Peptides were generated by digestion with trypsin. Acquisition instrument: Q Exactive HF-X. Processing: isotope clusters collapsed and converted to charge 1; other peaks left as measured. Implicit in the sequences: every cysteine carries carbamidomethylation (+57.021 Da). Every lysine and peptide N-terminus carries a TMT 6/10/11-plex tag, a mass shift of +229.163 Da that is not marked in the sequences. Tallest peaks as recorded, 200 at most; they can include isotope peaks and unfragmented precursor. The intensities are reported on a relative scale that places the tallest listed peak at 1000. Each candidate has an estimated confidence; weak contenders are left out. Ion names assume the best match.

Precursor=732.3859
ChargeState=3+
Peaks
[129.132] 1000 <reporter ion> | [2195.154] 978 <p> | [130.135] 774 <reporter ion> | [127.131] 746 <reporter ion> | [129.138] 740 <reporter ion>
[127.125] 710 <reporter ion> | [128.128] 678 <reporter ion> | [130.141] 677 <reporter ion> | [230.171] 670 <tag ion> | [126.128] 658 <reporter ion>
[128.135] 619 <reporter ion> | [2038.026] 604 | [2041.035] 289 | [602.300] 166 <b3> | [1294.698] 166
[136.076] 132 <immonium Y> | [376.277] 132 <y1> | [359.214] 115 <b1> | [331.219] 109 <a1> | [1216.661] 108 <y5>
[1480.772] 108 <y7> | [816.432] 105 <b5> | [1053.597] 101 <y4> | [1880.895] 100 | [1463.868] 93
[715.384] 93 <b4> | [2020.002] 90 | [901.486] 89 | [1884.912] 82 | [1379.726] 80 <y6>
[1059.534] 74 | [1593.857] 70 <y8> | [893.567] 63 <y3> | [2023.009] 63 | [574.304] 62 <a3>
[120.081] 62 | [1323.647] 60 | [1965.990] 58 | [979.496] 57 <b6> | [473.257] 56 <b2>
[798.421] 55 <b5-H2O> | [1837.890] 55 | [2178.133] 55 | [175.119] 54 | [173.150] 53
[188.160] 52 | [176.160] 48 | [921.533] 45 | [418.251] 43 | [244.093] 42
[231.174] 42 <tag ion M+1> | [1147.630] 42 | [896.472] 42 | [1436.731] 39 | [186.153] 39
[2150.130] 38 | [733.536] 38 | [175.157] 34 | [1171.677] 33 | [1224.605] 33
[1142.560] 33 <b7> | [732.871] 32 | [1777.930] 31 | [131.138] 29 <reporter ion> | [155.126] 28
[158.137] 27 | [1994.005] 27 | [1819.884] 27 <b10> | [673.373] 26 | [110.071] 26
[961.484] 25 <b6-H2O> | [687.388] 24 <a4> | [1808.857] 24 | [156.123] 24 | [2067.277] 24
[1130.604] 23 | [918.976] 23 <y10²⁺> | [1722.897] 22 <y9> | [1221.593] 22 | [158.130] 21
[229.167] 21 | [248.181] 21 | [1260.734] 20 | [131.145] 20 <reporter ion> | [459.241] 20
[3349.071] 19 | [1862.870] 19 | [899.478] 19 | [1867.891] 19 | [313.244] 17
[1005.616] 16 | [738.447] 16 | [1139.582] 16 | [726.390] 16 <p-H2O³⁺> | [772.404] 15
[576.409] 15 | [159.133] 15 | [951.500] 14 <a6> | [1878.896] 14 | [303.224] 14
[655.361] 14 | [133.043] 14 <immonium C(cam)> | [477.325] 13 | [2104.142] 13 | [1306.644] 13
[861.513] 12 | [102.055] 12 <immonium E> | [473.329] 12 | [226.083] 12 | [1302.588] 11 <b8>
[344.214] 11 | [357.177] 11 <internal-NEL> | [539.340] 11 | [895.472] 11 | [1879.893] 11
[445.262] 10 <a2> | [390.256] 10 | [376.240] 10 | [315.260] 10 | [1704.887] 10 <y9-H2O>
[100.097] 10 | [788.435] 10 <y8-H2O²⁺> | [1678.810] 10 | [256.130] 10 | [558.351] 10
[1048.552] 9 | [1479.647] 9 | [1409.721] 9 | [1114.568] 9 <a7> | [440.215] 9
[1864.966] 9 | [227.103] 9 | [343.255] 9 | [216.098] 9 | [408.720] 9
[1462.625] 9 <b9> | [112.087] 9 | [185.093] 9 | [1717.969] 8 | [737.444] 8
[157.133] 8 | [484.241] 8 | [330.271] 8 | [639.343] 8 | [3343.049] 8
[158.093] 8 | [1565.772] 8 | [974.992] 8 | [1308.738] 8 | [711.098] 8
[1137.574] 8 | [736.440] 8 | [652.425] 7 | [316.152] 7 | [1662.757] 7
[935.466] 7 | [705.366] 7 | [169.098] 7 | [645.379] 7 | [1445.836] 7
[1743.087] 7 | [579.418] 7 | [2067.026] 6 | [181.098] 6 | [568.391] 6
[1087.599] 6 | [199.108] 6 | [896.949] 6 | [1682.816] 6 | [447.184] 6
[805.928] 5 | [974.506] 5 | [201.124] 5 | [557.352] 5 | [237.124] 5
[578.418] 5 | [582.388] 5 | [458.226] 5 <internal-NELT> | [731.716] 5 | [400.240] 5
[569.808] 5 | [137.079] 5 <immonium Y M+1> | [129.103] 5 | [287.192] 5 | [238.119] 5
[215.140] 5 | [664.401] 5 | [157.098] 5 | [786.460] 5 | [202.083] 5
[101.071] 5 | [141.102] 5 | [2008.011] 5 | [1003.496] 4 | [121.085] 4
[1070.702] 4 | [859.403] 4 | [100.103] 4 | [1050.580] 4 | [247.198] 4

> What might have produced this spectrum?
ENELTYYCCKK
Match confidence: 99%

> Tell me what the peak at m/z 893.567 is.
m/z 893.567 corresponds to y3, i.e. the last 3 residues (CKK), charge 1+.

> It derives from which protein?
CD59 glycoprotein (CD59, P13987), residues 81 to 91.